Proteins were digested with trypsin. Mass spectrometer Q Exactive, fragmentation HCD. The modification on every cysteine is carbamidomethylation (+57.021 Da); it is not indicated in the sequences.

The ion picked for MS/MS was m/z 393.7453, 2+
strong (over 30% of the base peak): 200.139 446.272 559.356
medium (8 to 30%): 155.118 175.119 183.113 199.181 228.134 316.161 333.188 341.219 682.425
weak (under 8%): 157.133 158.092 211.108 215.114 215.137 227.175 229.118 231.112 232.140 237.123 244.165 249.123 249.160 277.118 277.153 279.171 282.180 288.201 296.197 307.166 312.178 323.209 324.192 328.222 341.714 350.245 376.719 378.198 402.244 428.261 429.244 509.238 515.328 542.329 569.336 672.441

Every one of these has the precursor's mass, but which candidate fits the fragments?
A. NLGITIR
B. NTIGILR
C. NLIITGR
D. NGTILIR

C
How many b and y ions match? 5 for A, 3 for B, 8 for C and 3 for D.

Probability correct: 99%
Annotated peaks: 175.119 (y1 +R), 232.140 (y2 +G), 333.188 (y3 +T), 446.272 (y4 +I), 559.356 (y5 +I), 672.441 (y6 +L), 228.134 (b2 +NL), 341.219 (b3 +I), 158.092 (y1-NH3), 215.114 (y2-NH3), 316.161 (y3-NH3), 428.261 (y4-H2O), 429.244 (y4-NH3), 542.329 (y5-NH3), 211.108 (b2-NH3), 323.209 (b3-H2O), 324.192 (b3-NH3), 200.139 (a2), 199.181 (internal LI-CO), 227.175 (internal LI), 328.222 (internal IIT)